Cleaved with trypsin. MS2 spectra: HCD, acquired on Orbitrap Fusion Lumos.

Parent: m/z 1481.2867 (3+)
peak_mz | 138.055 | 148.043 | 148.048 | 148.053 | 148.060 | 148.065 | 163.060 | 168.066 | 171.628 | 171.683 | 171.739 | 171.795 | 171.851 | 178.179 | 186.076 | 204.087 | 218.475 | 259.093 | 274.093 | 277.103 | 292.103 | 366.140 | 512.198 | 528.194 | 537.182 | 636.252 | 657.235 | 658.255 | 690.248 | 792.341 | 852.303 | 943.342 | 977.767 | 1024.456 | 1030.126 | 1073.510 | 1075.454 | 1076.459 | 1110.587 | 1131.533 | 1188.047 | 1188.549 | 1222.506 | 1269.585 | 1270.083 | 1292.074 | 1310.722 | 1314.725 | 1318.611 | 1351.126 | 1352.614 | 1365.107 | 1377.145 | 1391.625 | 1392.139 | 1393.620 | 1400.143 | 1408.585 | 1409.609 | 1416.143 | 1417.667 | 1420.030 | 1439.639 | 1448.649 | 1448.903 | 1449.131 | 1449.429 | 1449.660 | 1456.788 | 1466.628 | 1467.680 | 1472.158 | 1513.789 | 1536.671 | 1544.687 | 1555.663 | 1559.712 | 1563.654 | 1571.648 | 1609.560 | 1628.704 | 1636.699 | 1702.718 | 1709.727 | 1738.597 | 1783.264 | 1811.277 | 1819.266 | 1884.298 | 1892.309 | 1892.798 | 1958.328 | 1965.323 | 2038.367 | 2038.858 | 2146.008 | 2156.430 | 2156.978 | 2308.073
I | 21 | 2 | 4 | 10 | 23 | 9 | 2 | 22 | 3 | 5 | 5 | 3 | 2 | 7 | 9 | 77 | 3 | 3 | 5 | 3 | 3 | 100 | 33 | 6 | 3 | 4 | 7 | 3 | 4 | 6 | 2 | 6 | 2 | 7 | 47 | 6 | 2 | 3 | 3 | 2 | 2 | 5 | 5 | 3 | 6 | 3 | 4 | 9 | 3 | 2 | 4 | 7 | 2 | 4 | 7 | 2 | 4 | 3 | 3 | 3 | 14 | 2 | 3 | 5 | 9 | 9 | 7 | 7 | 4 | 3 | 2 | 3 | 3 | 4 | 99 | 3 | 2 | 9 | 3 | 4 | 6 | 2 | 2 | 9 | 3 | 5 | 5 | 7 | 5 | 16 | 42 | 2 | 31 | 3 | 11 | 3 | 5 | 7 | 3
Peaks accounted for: none made
Best match: not identified
Observed mass: 4440.838 Da